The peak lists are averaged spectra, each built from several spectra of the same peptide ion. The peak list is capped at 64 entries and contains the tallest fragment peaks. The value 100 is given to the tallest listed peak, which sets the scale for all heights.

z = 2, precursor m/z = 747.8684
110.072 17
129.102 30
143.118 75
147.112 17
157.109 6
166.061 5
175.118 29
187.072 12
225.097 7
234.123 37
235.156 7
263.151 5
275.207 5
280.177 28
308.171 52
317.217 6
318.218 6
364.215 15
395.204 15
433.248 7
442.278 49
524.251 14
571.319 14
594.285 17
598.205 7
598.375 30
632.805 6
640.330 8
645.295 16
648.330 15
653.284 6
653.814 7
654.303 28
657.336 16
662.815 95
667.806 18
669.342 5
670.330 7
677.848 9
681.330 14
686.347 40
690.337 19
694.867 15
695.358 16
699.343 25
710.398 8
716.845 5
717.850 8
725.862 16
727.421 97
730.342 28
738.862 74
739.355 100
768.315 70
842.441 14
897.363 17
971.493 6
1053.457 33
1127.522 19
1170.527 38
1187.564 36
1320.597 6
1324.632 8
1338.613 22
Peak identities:
imm H	110.072
a1	143.118
y1-H2O	157.109
y1	175.118
int. HS	225.097
a2	280.177
b2	308.171
y6^2+	364.215
b3	395.204
y4	442.278
b4	524.251
y10^2+	594.285
y5	598.375
b5	653.284
y11-H2O^2+	653.814
y11-NH3^2+	654.303
y11^2+	662.815
y6-NH3	710.398
y6	727.421
precursor-H2O^2+	738.862
precursor-NH3^2+	739.355
b6	768.315
y7	842.441
b7	897.363
y8	971.493
b8	1053.457
y10-NH3	1170.527
y10	1187.564
b11	1320.597
y11	1324.632
Candidate sequences:
1. (cam)-IHSEEDERPIGR - 95%
Modified residues: carbamidomethylation on the N-terminus
Monoisotopic mass: 1493.7223 Da
Share of listed intensity explained: 67%
Bonds covered: 9 of 11
Protein: DNA-directed RNA polymerase subunit alpha (rpoA, P0A7Z4)
Species: Escherichia coli
Order taken from the database: P9-G11

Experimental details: Species of origin: Escherichia coli. Dissociation method: HCD.